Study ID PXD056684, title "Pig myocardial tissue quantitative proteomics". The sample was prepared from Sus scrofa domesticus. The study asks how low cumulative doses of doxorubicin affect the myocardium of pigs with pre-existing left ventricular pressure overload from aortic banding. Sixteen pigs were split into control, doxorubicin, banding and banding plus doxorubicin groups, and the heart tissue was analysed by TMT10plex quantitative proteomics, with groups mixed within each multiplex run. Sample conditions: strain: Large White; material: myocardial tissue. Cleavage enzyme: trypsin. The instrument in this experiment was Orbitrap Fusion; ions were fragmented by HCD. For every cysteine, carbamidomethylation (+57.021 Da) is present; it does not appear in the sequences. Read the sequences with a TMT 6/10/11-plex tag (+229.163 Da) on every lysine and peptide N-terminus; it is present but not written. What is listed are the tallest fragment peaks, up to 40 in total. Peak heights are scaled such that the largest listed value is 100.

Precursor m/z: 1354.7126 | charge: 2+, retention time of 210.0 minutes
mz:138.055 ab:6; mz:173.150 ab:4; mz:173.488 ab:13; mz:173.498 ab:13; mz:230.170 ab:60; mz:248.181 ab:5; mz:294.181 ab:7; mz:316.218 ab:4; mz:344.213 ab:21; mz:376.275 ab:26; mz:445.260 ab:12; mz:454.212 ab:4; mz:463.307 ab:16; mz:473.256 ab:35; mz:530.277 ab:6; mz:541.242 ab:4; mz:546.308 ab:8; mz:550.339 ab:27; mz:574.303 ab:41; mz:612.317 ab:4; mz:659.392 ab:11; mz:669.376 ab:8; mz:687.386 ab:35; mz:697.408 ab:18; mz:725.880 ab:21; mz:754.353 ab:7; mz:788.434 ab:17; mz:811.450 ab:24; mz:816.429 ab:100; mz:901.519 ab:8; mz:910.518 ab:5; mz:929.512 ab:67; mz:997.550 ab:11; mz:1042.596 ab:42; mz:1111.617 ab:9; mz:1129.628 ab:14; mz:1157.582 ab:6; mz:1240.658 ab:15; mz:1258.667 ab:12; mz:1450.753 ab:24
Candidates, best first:
#1 NETLELLSEPPVCSVNFSSK (confident, 99%)
PTMs: only the fixed ones | Elemental formula: C113[13C]8H196N26[15N]2O39S | Calculated monoisotopic mass: 2707.4144 Da | Precursor error: -1.4 ppm | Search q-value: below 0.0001 | Residues whose order the peaks leave open: P10-V12
Annotation: b5+ at 816.429 | b6+ at 929.512 | whole tag at 230.170 | b7+ at 1042.596 | b3+ at 574.303 | b2+ at 473.256 | b4+ at 687.386 | y3+ at 550.339 | y1+ at 376.275 | y5+ at 811.450 | y11+ at 1450.753 | y11++ at 725.880 | b1+ at 344.213 | y4+ at 697.408 | a5+ at 788.434 | y2+ at 463.307 | b9-H2O+ at 1240.658 | b8+ at 1129.628 | a2+ at 445.260 | b9+ at 1258.667 | a4+ at 659.392 | y7+ at 997.550 | b8-H2O+ at 1111.617 | a6+ at 901.519 | b4-H2O+ at 669.376 | a3+ at 546.308 | int(PPV) at 294.181 | y8+ at 1157.582 | y6+ at 910.518 | int(PPVC) at 454.212 | a1+ at 316.218 | int(PPVCS) at 541.242